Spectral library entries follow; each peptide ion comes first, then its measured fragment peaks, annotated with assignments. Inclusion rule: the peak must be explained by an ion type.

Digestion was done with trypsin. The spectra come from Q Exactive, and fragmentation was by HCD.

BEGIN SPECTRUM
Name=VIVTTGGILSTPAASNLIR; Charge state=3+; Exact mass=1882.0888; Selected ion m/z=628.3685
  peak_mz    I(rel) Annotation
  141.102        61 internal-PA-CO
  169.097        77 internal-PA
  173.127        31 internal-VT-CO
  175.119        78        y1
  183.112        44 internal-VT-H2O
  185.164       473        a2
  199.180        45 internal-IL-CO
  201.122        59 internal-VT
  213.159       351        b2
  227.175        32 internal-IL
  228.134        48 internal-NL
  240.133        35 internal-PAA
  312.227        52        b3
  329.180        51 internal-TGGI
  421.246       474      y8++
  471.770        57      y9++
  602.359       131        y5
  610.355        51    b7-H2O
  673.397       228        y6
  723.437        59    b8-H2O
  741.450       123        b8
  744.433       208        y7
  841.485       999        y8
  942.534        97        y9
 1029.565       189       y10
 1142.646        71       y11
END SPECTRUM
Posterior probability: 99%

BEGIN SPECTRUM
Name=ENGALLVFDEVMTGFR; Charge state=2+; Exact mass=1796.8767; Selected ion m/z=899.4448
  peak_mz    I(rel) Annotation
  175.118        62        y1
  226.081        87    b2-H2O
  227.174        36 internal-LL
  242.149        66 internal-GAL
  243.108        91 internal-NGA
  283.102       178    b3-H2O
  301.113       100        b3
  344.155        42        a4
  354.139       290    b4-H2O
  355.121       113    b4-NH3
  355.232        35 internal-GALL
  356.188        65 internal-NGAL
  372.149       133        b4
  379.207        71        y3
  457.237        69        a5
  467.223       222    b5-H2O
  468.208       205    b5-NH3
  480.255       107        y4
  485.233        95        b5
  570.321        55        a6
  580.307       112    b6-H2O
  581.291       143    b6-NH3
  598.318        77        b6
  611.295       123        y5
  679.379        37    b7-H2O
  680.365        66    b7-NH3
  710.362        98        y6
  839.403       165        y7
  954.430       269        y8
 1101.499       999        y9
 1200.566       754       y10
 1313.651       483       y11
 1426.735       200       y12
 1554.795        42       y14
END SPECTRUM
Posterior probability: 99%